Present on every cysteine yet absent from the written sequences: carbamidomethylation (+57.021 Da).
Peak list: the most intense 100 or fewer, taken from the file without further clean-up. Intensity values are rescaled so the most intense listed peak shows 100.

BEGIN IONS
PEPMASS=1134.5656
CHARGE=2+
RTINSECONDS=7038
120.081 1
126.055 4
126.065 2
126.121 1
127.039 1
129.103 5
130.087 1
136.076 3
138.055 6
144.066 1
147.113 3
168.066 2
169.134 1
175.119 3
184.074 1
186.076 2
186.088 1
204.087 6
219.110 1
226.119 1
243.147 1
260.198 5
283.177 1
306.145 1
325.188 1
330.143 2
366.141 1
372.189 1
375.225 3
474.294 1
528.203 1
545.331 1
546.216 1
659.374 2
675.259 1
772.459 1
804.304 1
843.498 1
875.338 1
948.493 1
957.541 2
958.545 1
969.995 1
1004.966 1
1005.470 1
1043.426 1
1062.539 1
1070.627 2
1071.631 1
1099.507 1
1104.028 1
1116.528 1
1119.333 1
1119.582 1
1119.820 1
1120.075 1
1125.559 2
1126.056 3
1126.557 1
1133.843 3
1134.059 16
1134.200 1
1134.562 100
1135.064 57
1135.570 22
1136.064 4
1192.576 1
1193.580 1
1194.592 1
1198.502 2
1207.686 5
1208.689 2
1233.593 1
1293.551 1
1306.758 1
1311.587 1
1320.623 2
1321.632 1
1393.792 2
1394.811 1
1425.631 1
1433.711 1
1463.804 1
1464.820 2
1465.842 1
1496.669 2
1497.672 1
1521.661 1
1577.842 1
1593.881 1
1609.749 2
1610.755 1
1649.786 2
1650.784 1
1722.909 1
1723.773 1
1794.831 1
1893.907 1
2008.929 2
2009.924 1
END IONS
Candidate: SGGQSEEEASVHLNAINAVDLK (99%)
Modified residues: none
Elemental formula: C94H154N28O37
Monoisotopic mass: 2267.1030 Da
Precursor mass error: +6.0 ppm
Share of listed intensity explained: 75%
Bonds covered: 18 of 21
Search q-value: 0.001
Measured neutral mass: 2267.117 Da
Order taken from the database: S1-G2, G3-Q4, S5-E6
Peaks accounted for: y1+ = 147.11, y2+ = 260.20, y3+ = 375.23, y4+ = 474.29, y5+ = 545.33, y6+ = 659.37, y7+ = 772.46, y8+ = 843.50, y9+ = 957.54, y10+ = 1070.63, y11+ = 1207.69, y12+ = 1306.76, y13+ = 1393.79, y14+ = 1464.82, y16+ = 1722.91, y18++ = 970.00, y20++ = 1062.54, b4+ = 330.14, b6+ = 546.22, b7+ = 675.26, b8+ = 804.30, b9+ = 875.34, b12+ = 1198.50, b13+ = 1311.59, b14+ = 1425.63, b15+ = 1496.67, b16+ = 1609.75, b18+ = 1794.83, b19+ = 1893.91, b20+ = 2008.93, b20++ = 1004.97, y1-H2O+ = 129.10, y1-NH3+ = 130.09, b3-H2O+ = 184.07, b6-H2O+ = 528.20, b11-H2O+ = 1043.43, prec-H2O++ = 1125.56, prec++ = 1134.56, internal GQ = 186.09, y9+ 13C = 958.55, b20++ 13C = 1005.47, y10+ 13C = 1071.63, prec-H2O++ 13C = 1126.06, prec-H2O++ 13C2 = 1126.56, prec++ 13C = 1135.06, prec++ 13C2 = 1135.57, prec++ 13C3 = 1136.06, y11+ 13C = 1208.69, b15+ 13C = 1497.67, b16+ 13C = 1610.76, b20+ 13C = 2009.92

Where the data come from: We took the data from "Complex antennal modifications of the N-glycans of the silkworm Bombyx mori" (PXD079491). This sample is of Bombyx mori origin. Peptides were generated by digestion with trypsin. Instrument: Q Exactive HF; fragmentation: HCD.